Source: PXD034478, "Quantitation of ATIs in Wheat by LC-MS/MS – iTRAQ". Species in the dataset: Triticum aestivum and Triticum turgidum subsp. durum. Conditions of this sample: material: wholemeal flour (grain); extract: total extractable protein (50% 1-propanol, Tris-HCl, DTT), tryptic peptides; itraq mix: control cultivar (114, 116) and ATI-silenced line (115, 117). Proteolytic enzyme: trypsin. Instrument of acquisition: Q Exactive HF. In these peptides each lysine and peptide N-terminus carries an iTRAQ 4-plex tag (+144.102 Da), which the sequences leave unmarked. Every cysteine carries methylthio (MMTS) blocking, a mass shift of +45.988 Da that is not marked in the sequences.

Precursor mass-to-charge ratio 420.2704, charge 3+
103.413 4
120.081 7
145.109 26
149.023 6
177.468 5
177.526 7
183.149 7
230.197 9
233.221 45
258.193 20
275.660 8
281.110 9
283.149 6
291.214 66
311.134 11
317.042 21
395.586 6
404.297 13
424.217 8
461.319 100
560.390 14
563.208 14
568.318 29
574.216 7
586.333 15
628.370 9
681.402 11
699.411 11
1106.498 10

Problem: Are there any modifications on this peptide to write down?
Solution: No, nothing to report.

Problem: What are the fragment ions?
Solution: 291.214 [y1], 404.297 [y2], 461.319 [y3], 560.390 [y4], 258.193 [b1], 586.333 [b5], 699.411 [b6], 568.318 [b5-H2O], 681.402 [b6-H2O], 230.197 [a1], 145.109 [whole tag]

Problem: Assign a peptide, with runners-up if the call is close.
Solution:
1. IPGSSLVGLK | 99%

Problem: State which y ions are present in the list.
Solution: y1, y2, y3 and y4.

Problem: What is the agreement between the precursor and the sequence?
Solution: The error is -0.5 ppm, given a calculated m/z of 420.2706.

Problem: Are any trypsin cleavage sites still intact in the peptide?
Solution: None were missed.

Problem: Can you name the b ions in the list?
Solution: b1, b5 and b6.